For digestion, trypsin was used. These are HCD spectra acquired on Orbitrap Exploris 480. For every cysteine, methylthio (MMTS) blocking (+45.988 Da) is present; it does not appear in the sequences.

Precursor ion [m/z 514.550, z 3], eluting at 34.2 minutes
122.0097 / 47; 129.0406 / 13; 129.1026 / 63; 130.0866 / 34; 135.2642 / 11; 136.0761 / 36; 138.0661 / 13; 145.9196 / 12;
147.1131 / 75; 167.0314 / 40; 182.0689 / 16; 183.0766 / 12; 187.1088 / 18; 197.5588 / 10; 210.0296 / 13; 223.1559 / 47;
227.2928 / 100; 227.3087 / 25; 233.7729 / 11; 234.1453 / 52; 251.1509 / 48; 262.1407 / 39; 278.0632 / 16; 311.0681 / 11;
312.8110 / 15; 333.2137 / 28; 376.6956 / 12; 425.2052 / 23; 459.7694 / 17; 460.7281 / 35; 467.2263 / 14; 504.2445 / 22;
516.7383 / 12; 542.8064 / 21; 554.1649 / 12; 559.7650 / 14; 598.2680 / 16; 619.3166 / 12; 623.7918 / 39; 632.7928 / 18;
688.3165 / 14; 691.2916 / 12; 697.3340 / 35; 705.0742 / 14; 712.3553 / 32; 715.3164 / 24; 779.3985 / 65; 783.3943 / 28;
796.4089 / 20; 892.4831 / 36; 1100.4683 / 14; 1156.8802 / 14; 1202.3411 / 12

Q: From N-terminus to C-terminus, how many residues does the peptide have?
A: The peptide is 13 residues long.

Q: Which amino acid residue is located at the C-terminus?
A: K (lysine).

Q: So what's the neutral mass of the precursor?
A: Subtract 1.00728 from the m/z and multiply the result by 3: 1540.628 Da.

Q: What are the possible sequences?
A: CQEQSHASSLYDK - 0.99

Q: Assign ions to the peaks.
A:
* 122.0097 = a1
* 129.1026 = y1-H2O
* 130.0866 = y1-NH3
* 136.0761 = immonium Y
* 147.1131 = y1
* 262.1407 = y2
* 278.0632 = b2
* 425.2052 = y3
* 460.7281 = y8(2+)
* 504.2445 = y9(2+)
* 559.7650 = y10-NH3(2+)
* 623.7918 = y11-H2O(2+)
* 632.7928 = y11(2+)
* 688.3165 = y12-NH3(2+)
* 712.3553 = y6
* 783.3943 = y7